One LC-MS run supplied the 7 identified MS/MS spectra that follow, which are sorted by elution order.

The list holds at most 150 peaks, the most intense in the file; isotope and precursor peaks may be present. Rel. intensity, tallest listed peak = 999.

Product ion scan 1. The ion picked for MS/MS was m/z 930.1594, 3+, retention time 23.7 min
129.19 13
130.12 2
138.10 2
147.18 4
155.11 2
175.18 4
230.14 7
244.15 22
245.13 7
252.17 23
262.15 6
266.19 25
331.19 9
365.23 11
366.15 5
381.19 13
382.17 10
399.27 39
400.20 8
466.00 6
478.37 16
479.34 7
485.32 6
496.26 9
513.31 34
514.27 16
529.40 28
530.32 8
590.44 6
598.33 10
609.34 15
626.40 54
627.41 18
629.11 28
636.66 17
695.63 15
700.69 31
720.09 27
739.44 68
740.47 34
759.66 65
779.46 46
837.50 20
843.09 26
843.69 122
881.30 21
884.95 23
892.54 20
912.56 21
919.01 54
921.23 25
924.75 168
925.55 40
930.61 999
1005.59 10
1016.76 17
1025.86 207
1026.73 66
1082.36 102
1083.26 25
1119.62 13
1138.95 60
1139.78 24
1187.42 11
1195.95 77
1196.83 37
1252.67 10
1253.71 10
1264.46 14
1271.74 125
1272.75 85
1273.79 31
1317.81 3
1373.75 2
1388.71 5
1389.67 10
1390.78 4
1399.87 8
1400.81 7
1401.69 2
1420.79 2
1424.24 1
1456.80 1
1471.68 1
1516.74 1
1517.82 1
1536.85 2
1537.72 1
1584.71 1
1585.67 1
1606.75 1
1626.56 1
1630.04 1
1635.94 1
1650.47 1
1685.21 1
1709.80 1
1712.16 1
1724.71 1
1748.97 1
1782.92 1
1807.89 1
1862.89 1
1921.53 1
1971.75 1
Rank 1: FNHNLLPSETVHKPELSSKTPTSPK (99%)
Calculated monoisotopic mass: 2787.4555 Da; Precursor error: +0.3 ppm; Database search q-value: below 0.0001; Measured neutral mass: 2787.456 Da; Residues whose order the peaks leave open: P7-T10, P14-T20, P21-T22, S23-P24
Annotated peaks: 129.19 y1-H2O+, 147.18 y1+, 262.15 b2+, 331.19 y3+, 381.19 b3-H2O+, 399.27 b3+, 400.20 b3+ iso1, 485.32 a4+, 496.26 b4-NH3+, 513.31 b4+, 529.40 y5+, 530.32 y5+ iso1, 598.33 a5+, 609.34 b5-NH3+, 626.40 b5+, 627.41 b5+ iso1, 636.66 y12++, 695.63 b12++, 700.69 y13++, 739.44 b6+, 759.66 b13++, 881.30 y24+++, 1025.86 y19++, 1082.36 y20++, 1138.95 y21++, 1195.95 y22++, 1252.67 b11+, 1253.71 b11+ iso1, 1271.74 y12+, 1272.75 y12+ iso1, 1389.67 b12+, 1390.78 b12+ iso1, 1399.87 y13+, 1400.81 y13+ iso1, 1517.82 b13+, 1635.94 y15+

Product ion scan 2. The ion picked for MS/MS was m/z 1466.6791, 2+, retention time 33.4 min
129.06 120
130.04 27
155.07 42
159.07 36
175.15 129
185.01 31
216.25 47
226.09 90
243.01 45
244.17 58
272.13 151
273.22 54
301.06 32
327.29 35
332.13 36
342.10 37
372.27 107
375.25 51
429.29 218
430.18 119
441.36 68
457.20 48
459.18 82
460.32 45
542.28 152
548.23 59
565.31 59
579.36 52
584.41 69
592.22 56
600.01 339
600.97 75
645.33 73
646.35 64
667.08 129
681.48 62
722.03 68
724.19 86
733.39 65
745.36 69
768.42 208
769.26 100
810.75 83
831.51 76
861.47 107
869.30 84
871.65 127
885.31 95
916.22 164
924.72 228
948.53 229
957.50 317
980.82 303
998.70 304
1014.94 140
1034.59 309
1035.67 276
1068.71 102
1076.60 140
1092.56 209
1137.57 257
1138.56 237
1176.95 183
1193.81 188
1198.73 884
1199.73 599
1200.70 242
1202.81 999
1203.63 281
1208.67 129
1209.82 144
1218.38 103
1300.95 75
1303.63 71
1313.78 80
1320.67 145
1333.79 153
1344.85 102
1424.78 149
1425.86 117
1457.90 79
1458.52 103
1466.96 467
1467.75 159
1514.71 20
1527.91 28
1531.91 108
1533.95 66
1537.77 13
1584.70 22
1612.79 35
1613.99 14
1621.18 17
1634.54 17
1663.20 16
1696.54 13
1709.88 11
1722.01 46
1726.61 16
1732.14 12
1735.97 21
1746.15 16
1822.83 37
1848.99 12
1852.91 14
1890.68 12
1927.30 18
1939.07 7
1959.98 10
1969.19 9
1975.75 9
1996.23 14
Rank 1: SKDKWSTDQEDGSDQDLAGTPELGPQK (85%); alternatively something else (15%)
Calculated monoisotopic mass: 2931.3370 Da; Precursor error: +2.3 ppm; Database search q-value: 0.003; Measured neutral mass: 2931.344 Da; Residues whose order the peaks leave open: S1-K2, D3-K4, S6-D8, E10-D11, G12-D16, L17-G19, P21-E22, P25-K27
Annotated peaks: 129.06 y1-H2O+, 159.07 immonium W, 216.25 b2+, 372.27 y3+, 429.29 y4+, 441.36 b4-H2O+, 459.18 b4+, 542.28 y5+, 645.33 b5+, 768.42 y7+, 769.26 y7+ iso1, 869.30 y8+, 948.53 b8+, 1076.60 b9+, 1208.67 y12-NH3+, 1303.63 b11-NH3+, 1320.67 b11+, 1457.90 parent-H2O++, 1458.52 parent-NH3++, 1537.77 y15-H2O+, 1612.79 y16+, 1709.88 y17-H2O+, 1822.83 b16+

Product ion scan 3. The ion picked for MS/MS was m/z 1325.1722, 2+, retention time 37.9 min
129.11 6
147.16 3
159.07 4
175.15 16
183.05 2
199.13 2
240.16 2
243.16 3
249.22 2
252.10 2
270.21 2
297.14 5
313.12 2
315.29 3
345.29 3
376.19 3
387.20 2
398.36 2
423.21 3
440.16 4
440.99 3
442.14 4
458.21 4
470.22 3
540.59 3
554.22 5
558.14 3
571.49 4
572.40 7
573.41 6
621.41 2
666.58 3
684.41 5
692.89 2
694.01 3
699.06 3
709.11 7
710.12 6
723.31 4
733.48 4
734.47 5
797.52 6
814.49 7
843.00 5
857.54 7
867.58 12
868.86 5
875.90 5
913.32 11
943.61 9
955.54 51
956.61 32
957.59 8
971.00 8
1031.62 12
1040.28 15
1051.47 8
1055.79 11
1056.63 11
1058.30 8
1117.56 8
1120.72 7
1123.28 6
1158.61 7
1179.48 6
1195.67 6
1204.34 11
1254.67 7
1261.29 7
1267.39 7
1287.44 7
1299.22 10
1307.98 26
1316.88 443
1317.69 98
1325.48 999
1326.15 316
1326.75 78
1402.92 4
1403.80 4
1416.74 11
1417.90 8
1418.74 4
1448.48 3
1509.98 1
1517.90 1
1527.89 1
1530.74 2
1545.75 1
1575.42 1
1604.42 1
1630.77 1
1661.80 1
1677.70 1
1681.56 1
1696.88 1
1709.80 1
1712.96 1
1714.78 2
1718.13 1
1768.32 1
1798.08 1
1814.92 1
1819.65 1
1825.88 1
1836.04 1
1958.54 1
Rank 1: QNSQLPAQVQNGPSQEELEIQRR (99%)
Calculated monoisotopic mass: 2648.3267 Da; Precursor error: +1.2 ppm; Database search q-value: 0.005; Measured neutral mass: 2648.330 Da; Residues whose order the peaks leave open: Q1-N2, S3-L5, P6-A7, V9-E16, E17-R22
Annotated peaks: 175.15 y1+, 867.58 b8+, 943.61 y7+, 955.54 y16++, 1040.28 y18++, 1055.79 y8-NH3+, 1204.34 y21++

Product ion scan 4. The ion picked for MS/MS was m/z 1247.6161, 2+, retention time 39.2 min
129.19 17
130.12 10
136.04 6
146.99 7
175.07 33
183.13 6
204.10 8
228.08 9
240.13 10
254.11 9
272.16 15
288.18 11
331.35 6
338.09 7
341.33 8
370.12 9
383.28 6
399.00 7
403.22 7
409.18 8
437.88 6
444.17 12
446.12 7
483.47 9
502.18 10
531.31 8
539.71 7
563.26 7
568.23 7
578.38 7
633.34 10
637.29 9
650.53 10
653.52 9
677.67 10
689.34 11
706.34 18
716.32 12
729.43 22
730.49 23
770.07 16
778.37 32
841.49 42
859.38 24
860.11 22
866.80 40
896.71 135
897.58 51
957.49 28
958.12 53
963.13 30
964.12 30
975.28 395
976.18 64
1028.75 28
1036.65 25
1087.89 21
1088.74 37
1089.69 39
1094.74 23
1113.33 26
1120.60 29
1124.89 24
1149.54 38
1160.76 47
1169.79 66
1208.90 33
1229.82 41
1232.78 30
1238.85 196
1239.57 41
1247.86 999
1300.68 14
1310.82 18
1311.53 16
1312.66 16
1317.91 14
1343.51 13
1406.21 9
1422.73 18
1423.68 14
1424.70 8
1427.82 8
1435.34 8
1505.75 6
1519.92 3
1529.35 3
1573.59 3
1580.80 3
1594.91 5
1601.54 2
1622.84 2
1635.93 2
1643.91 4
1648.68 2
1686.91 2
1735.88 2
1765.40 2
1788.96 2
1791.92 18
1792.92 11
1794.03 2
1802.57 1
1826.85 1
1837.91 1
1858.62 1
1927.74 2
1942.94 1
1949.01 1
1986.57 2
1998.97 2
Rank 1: RDFASEAPTAPLSDACPLSPHRR (90%)
Calculated monoisotopic mass: 2493.2183 Da; Precursor error: -0.3 ppm; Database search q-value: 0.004; Measured neutral mass: 2493.218 Da; Residues whose order the peaks leave open: F3-E6, P8-T9, A10-S13, A15-R22
Annotated peaks: 129.19 a1+, 175.07 y1+, 254.11 b2-H2O+, 272.16 b2+, 689.34 b6-NH3+, 706.34 b6+, 859.38 y16++, 957.49 b9-H2O+, 958.12 b9-NH3+, 975.28 b9+, 976.18 b9+ iso1, 1036.65 y9+, 1169.79 y22++, 1238.85 parent-H2O++, 1239.57 b12-NH3+, 1343.51 b13+

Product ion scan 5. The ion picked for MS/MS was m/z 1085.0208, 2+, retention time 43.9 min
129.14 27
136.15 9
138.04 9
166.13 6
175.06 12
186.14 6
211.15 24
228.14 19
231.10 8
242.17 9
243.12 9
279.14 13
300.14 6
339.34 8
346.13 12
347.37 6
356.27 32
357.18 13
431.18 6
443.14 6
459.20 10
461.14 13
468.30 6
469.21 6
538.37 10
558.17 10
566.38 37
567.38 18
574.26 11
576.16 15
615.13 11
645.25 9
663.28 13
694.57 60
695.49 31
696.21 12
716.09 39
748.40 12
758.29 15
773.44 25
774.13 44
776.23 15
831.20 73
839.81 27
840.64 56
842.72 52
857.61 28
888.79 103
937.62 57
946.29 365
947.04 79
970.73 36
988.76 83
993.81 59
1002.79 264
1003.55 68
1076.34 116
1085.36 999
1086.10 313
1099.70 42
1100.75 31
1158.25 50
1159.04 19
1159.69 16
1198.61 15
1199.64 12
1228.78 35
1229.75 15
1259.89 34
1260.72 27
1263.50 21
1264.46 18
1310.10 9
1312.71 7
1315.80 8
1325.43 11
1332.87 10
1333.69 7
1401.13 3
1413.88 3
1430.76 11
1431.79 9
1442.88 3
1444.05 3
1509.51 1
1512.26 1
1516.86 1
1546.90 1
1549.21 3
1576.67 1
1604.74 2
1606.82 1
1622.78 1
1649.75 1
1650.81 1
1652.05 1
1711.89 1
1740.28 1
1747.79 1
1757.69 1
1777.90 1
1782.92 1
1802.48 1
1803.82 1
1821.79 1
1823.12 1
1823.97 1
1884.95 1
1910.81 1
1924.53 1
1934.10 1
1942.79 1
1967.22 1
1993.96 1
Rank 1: ARKPIKYLEESDDDDDLF (99%)
Calculated monoisotopic mass: 2168.0273 Da; Precursor error: -0.1 ppm; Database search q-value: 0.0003; Measured neutral mass: 2168.027 Da; Residues whose order the peaks leave open: A1-R2, P4-I5
Annotated peaks: 136.15 immonium Y, 166.13 y1+, 211.15 b2-NH3+, 228.14 b2+, 279.14 y2+, 339.34 b3-NH3+, 356.27 b3+, 538.37 a5+, 566.38 b5+, 567.38 b5+ iso1, 694.57 b6+, 695.49 b6+ iso1, 716.09 b12++, 773.44 b13++, 831.20 b14++, 840.64 b7-NH3+, 857.61 b7+, 888.79 b15++, 946.29 b16++, 970.73 b8+, 1002.79 b17++, 1076.34 parent-H2O++, 1099.70 b9+, 1100.75 b9+ iso1, 1228.78 b10+, 1229.75 b10+ iso1, 1315.80 b11+, 1430.76 b12+, 1431.79 b12+ iso1

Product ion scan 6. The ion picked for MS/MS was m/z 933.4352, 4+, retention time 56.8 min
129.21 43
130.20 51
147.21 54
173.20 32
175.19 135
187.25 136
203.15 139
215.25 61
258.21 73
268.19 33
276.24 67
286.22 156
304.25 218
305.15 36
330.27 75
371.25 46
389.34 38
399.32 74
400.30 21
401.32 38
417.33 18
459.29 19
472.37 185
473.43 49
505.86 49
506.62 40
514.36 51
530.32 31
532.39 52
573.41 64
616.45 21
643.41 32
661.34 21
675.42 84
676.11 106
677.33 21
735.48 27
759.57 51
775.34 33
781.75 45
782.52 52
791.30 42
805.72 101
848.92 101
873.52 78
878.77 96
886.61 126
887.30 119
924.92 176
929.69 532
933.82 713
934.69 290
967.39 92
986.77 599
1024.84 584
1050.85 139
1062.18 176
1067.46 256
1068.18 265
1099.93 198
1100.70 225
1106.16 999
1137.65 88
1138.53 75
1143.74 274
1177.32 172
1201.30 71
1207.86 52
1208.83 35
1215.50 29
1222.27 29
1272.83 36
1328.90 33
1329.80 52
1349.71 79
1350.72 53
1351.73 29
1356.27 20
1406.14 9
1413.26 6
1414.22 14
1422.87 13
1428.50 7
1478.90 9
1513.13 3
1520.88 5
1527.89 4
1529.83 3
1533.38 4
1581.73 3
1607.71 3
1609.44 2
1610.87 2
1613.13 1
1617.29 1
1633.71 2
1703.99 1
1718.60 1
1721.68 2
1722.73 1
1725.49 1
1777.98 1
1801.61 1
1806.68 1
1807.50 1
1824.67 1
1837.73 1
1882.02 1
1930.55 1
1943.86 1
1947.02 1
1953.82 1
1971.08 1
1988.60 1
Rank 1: MATLDENGNQNEASRPGFAFCQPLEHNSVTPVEK (99%)
Calculated monoisotopic mass: 3729.7152 Da; Precursor error: -0.9 ppm; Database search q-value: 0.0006; Measured neutral mass: 3729.712 Da; Residues whose order the peaks leave open: M1-A2, L4-D5, G8-Q10, N11-E12, A13-R15, P16-Q22, P23-E25, S28-V29, P31-E33
Annotated peaks: 129.21 y1-H2O+, 130.20 y1-NH3+, 147.21 y1+, 175.19 a2+, 203.15 b2+, 258.21 y2-H2O+, 286.22 b3-H2O+, 304.25 b3+, 389.34 a4+, 399.32 b4-H2O+, 400.30 b4-H2O+ iso1, 472.37 y4+, 473.43 y4+ iso1, 505.86 y9++, 514.36 b5-H2O+, 532.39 b5+, 573.41 y5+, 661.34 b6+, 675.42 y12++, 759.57 y7+, 775.34 b7+, 805.72 y22+++, 873.52 y8+, 886.61 y24+++, 967.39 b18++ or y26+++, 1050.85 y19++, 1099.93 y30-H2O+++ or y30-NH3+++, 1137.65 y31-H2O+++ or y31-NH3+++, 1177.32 y32+++, 1207.86 y22++, 1349.71 y12+, 1350.72 y12+ iso1

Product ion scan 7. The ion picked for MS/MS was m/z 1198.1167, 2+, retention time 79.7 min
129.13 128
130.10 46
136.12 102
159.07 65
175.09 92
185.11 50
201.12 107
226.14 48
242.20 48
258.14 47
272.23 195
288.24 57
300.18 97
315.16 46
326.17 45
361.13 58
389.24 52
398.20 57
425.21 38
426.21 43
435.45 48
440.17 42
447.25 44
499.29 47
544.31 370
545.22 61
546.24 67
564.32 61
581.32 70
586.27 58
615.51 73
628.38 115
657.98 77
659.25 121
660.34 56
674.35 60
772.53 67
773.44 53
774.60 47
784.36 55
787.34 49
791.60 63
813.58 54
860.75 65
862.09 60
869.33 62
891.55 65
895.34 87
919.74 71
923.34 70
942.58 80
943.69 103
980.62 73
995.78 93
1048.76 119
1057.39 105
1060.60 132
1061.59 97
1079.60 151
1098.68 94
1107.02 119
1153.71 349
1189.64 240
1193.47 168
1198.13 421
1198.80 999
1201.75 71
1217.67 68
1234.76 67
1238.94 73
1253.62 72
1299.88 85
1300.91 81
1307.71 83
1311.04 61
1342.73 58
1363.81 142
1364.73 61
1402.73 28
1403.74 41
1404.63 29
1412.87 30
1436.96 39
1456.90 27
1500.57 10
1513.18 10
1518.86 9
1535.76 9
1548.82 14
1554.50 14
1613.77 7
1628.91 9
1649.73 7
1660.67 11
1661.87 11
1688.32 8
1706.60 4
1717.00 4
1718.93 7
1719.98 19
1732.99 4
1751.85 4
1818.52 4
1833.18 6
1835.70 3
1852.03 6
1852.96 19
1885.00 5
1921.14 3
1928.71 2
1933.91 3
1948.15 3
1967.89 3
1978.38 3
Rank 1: EAVYTLGLNGGQLGHLLDPNGEK (98%)
Calculated monoisotopic mass: 2394.2179 Da; Precursor error: +0.4 ppm; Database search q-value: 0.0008; Measured neutral mass: 2394.219 Da; Residues whose order the peaks leave open: E1-A2, Y4-T5, L6-L8, N9-L13, G14-L16, N20-G21, E22-K23
Annotated peaks: 129.13 y1-H2O+, 136.12 immonium Y, 201.12 b2+, 258.14 y2-H2O+, 272.23 a3+, 300.18 b3+, 315.16 y3-H2O+, 447.25 y4+, 544.31 y5+, 545.22 y5+ iso1, 546.24 b5-H2O+, 564.32 b5+, 659.25 y6+, 772.53 y7+, 1048.76 y20++, 1060.60 b21++, 1079.60 y10+, 1548.82 y15+, 1719.98 b17-NH3+, 1852.03 b18+

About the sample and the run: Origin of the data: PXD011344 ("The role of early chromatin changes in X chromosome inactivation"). Organism: Mus musculus. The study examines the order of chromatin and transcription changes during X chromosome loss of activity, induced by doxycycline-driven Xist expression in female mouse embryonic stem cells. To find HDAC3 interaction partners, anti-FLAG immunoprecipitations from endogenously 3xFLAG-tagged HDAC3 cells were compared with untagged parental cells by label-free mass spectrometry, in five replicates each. Conditions of this sample: strain: TX1072 female embryonic stem cell line or derived clone; material: embryonic stem cell nuclear extract; extract: anti-FLAG immunoprecipitation, on-bead digest. For digestion, trypsin was used. The instrument in this experiment was Orbitrap Fusion; ions were fragmented by HCD. Fragment m/z values are accurate only to about 0.5.